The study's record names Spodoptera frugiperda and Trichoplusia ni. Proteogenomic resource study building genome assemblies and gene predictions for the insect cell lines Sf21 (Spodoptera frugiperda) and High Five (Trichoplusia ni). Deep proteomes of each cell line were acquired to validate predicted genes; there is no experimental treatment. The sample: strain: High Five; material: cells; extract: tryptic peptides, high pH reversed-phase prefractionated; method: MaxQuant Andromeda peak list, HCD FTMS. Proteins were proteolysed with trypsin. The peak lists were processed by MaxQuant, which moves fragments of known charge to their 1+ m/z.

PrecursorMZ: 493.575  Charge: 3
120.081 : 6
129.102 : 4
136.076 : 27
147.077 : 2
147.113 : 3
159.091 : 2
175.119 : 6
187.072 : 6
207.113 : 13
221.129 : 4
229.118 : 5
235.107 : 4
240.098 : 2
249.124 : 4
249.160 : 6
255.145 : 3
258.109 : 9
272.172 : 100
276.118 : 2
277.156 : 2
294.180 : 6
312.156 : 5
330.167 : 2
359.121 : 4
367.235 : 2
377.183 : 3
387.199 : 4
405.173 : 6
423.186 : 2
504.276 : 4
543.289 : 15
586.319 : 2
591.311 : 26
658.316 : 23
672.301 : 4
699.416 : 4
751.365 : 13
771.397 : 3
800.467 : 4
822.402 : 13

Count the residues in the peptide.
Length: 14 residues.

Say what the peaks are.
ion	m/z
y1	175.12
y2	272.17
y3	387.20
y5	543.29
y6	658.32
y7	771.40
b3	276.12
b4	423.19
y2-17	255.15
b3-18	258.11
b4-18	405.17
a2	147.08
int GE	187.07
int TF-28	221.13
int IN(deam)	229.12
int TF	249.12
int VDP	312.16
imm. F	120.08

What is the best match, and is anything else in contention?
SSTFVGEIN(deam)GVDPR (confidence 0.99)